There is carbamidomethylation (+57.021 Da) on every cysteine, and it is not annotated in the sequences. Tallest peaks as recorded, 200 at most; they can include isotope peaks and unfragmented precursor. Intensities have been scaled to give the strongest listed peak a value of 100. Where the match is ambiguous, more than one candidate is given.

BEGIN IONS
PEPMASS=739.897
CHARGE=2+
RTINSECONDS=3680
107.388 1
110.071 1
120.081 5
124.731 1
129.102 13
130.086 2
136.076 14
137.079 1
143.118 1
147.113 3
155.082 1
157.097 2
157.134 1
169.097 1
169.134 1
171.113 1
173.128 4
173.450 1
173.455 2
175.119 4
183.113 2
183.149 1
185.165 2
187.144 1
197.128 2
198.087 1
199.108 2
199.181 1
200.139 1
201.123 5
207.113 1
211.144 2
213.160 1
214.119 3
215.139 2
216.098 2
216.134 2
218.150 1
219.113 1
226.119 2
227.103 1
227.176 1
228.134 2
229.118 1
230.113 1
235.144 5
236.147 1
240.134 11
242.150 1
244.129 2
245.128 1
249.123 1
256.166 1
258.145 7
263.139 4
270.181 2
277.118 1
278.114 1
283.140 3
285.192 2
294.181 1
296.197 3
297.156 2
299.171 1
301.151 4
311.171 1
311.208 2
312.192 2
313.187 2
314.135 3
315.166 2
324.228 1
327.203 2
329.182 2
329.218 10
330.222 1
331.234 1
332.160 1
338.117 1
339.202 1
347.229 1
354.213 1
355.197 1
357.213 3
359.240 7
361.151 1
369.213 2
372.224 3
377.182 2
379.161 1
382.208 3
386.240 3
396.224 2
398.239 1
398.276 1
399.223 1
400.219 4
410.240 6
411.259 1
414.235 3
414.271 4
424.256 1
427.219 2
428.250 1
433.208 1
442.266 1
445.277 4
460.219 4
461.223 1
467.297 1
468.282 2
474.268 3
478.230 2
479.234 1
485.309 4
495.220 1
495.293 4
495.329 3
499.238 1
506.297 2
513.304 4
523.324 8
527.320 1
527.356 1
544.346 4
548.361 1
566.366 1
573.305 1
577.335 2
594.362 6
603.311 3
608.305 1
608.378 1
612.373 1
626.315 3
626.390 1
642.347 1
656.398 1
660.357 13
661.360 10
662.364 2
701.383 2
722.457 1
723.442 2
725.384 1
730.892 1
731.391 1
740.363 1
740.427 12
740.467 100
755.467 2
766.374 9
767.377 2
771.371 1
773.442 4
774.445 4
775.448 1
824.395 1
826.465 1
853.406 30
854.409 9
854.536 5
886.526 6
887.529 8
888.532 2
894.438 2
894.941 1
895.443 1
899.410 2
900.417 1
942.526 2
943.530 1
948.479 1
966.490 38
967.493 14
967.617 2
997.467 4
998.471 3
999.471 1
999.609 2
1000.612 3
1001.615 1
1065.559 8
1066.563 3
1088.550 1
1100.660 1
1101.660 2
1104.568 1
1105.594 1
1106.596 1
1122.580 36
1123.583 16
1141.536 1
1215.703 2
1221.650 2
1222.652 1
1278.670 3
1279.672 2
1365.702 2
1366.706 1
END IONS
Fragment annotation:
y1	175.119
y3	359.240
y4	474.268
y5	603.311
y6	766.374
y7	853.406
y8	966.490
y9	1065.559
y10	1122.580
y11	1221.650
y12	1278.670
y13	1365.702
b2	201.123
b3	258.145
b4	357.213
b5	414.235
b6	513.304
b7	626.390
y8-H2O	948.479
y10-H2O	1104.568
b2-H2O	183.113
b3-H2O	240.134
b4-H2O	339.202
b5-H2O	396.224
b6-H2O	495.293
b7-H2O	608.378
a2	173.128
a4	329.218
a5	386.240
a6	485.309
precursor-H2O 2+	730.892
int(GV-CO)	129.102
int(GV)	157.097
int(VL-CO)	185.165
int(VL)	213.160
int(GVG)	214.119
int(SGV-H2O)	226.119
int(SGV)	244.129
int(VGV)	256.166
int(GVL)	270.181
int(SGVG)	301.151
int(GVGV)	313.187
imm(Y)	136.076
imm(Y) M+1	137.079
a4 M+1	330.222
precursor-H2O 2+ M+1	731.391
y6 M+1	767.377
y7 M+1	854.409
y8 M+1	967.493
y9 M+1	1066.563
y10 M+1	1123.583
y11 M+1	1222.652
y12 M+1	1279.672
y13 M+1	1366.706
Best hit: LSGVGVLSYEDALR 99%
Modified residues: none
Chemical formula: C65H107N17O22
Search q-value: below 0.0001
From protein: Soluble, cytoplasmic ECH-like hydrogenase large subunit CooH-like (SMUL_1307, A0AA86AN80)
Residues the ladder does not order: A12-L13
Probably mixed in: VYNTILIPTDLSK (2+, m/z 738.92): y1 147.113, b2 263.139, y3 347.229, b3 377.182, b4 478.230, y6 660.357, y7 773.442, y8 886.526, y9 999.609, y10 1100.660

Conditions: Species listed for the study: Sulfurospirillum multivorans and Sulfurospirillum cavolei NBRC 109482. Proteomics of Sulfurospirillum multivorans and Sulfurospirillum cavolei to study fermentative hydrogen production. Cells were grown on pyruvate alone (fermentation) or pyruvate with fumarate as electron acceptor (respiration), and their proteomes were compared to identify the hydrogenase and enzymes involved in fermentation. The sample: material: cells; extract: crude extract, short SDS gel cleanup. The digestion used trypsin. Tandem mass spectra were obtained on Orbitrap Fusion by means of HCD fragmentation.